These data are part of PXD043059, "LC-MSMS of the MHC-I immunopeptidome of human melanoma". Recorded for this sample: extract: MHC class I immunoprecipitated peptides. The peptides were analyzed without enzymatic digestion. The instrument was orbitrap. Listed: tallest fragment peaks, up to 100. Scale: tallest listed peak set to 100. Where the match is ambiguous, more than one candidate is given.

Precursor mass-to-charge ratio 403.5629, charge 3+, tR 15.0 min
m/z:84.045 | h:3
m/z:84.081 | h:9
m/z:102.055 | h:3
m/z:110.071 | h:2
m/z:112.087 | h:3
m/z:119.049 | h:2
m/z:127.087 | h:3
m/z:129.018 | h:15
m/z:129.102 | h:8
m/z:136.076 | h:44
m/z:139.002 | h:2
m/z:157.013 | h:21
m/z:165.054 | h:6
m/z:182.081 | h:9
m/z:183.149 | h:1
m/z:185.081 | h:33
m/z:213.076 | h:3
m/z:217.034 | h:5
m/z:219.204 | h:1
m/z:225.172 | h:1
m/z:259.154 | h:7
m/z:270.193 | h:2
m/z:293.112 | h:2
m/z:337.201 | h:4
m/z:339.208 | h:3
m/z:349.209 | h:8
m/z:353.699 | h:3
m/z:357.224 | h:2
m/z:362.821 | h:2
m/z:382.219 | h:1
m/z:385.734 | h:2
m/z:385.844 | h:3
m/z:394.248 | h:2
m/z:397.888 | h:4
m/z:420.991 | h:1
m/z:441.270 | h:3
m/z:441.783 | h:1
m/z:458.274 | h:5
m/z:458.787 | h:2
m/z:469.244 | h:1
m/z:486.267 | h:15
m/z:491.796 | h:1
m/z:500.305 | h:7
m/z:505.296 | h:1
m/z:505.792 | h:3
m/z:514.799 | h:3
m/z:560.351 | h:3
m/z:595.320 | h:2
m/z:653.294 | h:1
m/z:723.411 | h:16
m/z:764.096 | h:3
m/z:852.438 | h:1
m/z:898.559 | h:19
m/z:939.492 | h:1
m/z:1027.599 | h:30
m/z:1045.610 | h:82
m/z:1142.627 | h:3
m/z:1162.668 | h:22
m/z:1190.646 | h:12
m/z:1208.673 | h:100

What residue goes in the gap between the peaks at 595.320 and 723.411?
The gap comes to 128.091. The residue that fits is lysine (K), residue mass 128.095.

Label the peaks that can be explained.
182.081 = y_1 +Y; 595.320 = y_4 +RKE; 723.411 = y_5 +K; 939.492 = y_7 +SE; 270.193 = b_2 +RI; 357.224 = b_3 +S; 486.267 = b_4 +E; 385.734 = b_6²⁺ +KR; 898.559 = b_7 +K; 1027.599 = b_8 +E; 293.112 = y_2-H2O; 353.699 = y_5-NH3²⁺; 127.087 = b_2-NH3²⁺; 469.244 = b_4-NH3; 441.270 = b_7-NH3²⁺; 505.296 = b_8-H2O²⁺; 505.792 = b_8-NH3²⁺; 458.274 = a_4; 397.888 = p-NH3³⁺; 1208.673 = p; 84.045 = immonium E-H2O; 84.081 = immonium K-NH3; 102.055 = immonium E; 112.087 = immonium R-NH3; 136.076 = immonium Y

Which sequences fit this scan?
RISEKRKEY [0.99]

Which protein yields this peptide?
Zinc finger CCHC domain-containing protein 8 (ZCCHC8, Q6NZY4), residues 250 to 258.

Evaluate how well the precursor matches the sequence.
The deviation from the calculated m/z of 403.5630 is -0.4 ppm.

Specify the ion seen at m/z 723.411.
Ion: y_5. m/z: 723.411. Corresponds to the last 5 residues (KRKEY), charge 1+.

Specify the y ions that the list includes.
y1, y4, y5 and y7.